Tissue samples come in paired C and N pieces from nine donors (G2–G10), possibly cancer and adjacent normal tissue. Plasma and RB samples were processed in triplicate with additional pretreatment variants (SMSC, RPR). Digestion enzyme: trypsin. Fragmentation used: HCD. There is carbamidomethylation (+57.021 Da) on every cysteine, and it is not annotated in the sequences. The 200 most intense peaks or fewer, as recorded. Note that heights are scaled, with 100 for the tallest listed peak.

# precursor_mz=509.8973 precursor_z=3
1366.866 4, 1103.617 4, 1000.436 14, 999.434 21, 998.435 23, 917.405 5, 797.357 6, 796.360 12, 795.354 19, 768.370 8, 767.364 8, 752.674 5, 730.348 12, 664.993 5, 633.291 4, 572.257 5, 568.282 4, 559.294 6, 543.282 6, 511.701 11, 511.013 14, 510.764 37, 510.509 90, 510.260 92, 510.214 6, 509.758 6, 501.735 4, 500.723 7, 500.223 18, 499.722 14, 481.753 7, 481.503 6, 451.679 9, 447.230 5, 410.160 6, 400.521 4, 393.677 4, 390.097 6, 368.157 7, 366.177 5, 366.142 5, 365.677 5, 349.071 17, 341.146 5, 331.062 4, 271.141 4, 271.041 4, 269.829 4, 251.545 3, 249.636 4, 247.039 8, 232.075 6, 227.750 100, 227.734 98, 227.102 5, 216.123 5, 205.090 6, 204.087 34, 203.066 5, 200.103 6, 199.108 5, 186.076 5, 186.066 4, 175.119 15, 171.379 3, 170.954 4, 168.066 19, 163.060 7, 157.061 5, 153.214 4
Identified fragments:
m/z 175.119: y1
m/z 216.123: y3(2+)
m/z 559.294: y4
m/z 917.405: y7
m/z 572.257: y9(2+)
m/z 200.103: b3
m/z 271.141: b4
m/z 393.677: y6-NH3(2+)
m/z 368.157: b5-NH3
Peptide matches:
* GAAANPENEDQQQR: 90%
Mods: none
Formula: C59H94N22O26
Theoretical neutral mass: 1526.6710 Da
Precursor mass error: -0.6 ppm
Cleavages seen: 7 of 13
Observed mass: 1526.670 Da
Order not shown by the fragments: G1-A3, P6-E7, N8-D10